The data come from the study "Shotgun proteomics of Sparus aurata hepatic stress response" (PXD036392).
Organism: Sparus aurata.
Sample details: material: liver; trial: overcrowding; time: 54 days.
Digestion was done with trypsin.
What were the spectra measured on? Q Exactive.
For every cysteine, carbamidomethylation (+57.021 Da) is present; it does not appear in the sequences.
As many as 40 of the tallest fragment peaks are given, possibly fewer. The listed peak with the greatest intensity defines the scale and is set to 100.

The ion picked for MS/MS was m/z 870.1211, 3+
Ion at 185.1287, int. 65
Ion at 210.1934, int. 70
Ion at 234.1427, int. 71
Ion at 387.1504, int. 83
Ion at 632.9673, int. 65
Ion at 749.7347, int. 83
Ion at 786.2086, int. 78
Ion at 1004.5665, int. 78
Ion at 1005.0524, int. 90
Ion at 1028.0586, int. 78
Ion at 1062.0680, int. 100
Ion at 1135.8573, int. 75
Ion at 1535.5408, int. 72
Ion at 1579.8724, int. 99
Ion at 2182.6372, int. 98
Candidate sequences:
1. VDDGVDSLEVASSLGVDHQVIVGAVK, probability 60%
Precursor neutral mass: 2607.341 Da
Annotation:
m/z 387.1504: b4
m/z 1004.5665: y20^2
m/z 1062.0680: y21^2
m/z 1579.8724: y16